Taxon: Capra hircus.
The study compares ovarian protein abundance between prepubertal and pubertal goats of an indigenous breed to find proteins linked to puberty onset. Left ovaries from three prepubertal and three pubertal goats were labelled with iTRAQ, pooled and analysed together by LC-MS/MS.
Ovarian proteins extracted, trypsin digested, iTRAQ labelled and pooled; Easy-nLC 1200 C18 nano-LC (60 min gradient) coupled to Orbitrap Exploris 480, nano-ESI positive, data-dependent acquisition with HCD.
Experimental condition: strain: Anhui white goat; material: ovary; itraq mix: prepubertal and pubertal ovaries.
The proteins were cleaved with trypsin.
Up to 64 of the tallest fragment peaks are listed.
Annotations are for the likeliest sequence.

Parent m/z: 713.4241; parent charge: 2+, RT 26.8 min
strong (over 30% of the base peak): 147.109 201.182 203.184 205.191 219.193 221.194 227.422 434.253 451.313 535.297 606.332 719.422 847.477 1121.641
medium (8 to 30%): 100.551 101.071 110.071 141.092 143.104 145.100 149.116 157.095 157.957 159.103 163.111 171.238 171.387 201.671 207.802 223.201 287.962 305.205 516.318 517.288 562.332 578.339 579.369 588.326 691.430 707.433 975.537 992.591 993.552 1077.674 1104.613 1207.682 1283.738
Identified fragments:
b3	606.332
b1	434.253
b2	535.297
b5	847.477
b4	719.422
y1	451.313
b2-H2O	517.288
y6	992.591
b3-H2O	588.326
a3	578.339
imm(Q)	101.071
b6	975.537
y2	579.369
y3	707.433
Putative peptide: (itraq8)-ETALQQK(itraq8) - 0.99
Calculated monoisotopic mass: 1424.8449 Da | Mass error: -7.9 ppm | Intensity explained: 37% | Bond coverage: 6 of 6 | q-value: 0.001 | Order not fixed by the main ion series: none